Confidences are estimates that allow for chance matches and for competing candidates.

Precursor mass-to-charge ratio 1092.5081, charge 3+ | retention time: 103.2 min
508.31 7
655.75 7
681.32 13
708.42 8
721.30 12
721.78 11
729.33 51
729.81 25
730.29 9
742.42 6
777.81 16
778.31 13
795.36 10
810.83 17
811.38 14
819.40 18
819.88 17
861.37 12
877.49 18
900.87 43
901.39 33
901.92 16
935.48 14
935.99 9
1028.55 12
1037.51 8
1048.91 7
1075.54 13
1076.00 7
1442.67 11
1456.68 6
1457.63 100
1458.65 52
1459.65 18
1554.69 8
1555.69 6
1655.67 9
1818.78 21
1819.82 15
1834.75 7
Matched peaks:
mz,ion
655.75,b9 2+
681.32,b3
721.30,b10 2+
729.33,y9 2+
742.42,y3
777.81,b11 2+
810.83,y10 2+
819.40,b12-H2O 2+
861.37,y11 2+
877.49,b5
900.87,b13-H2O 2+
1037.51,b6
1457.63,y9
1458.65,y9 13C
1554.69,b11
1555.69,b11 13C
1655.67,b12
1818.78,b13
1819.82,b13 13C
1834.75,y12
Best hit: [TMTpro]-DFNPVC[Carbamidomethyl]GTDMITYPN[Deamidated]EC[Carbamidomethyl]TLC[Carbamidomethyl]MK[TMTpro] (85%)
Formula: C127[13C]14H221N29[15N]4O45S5 | Calculated monoisotopic mass: 3274.4974 Da | Error: +1.5 ppm | Intensity explained: 63% | Bonds covered: 9 of 21 | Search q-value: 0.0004 | Neutral mass: 3274.502 Da | Order not fixed by the main ion series: D1-N3, P4-V5, G7-D9, P14-L19, C20-K22

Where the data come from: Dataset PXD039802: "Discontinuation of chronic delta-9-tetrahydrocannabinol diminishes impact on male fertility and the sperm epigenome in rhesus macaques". Sample origin: Macaca mulatta. Sample conditions: run type: fraction series; material: seminal fluid; mixed conditions: pre-THC, moderate THC, heavy THC and post-discontinuation samples plus pooled reference. The digesting enzyme was trypsin. MS used: Orbitrap Fusion. Expect fragment mass errors of up to 0.5 m/z.